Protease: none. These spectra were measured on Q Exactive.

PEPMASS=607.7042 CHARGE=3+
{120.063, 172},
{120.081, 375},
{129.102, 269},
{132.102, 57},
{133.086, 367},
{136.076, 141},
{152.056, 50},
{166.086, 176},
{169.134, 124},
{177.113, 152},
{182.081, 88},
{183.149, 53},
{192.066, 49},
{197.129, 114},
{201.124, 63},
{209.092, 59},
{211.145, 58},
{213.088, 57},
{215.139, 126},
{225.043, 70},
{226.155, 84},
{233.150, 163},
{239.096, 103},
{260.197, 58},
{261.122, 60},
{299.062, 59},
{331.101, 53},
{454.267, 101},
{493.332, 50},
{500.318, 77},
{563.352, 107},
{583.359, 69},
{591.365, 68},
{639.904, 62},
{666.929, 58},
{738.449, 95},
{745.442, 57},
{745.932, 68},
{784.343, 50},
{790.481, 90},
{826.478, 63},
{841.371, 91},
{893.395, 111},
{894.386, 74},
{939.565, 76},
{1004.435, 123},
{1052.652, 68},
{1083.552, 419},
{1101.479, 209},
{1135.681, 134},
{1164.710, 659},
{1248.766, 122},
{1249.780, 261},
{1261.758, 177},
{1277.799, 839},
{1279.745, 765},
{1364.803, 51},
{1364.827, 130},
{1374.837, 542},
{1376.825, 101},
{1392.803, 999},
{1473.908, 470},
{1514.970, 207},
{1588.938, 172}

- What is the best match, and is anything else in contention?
  1. DPKIDLIRTLNIPVLT	high

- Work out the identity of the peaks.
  {"y1": 120.063, "b2": 213.088, "y2-H2O": 215.139, "y2": 233.150, "b4": 454.267, "b10++": 583.359, "b13++": 745.442, "b11": 1279.745, "a12": 1364.827, "b12-H2O": 1374.837, "b12": 1392.803, "b14": 1588.938}

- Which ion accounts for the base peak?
  m/z 1392.803 represents b12, namely the first 12 residues (DPKIDLIRTLNI), charge 1+.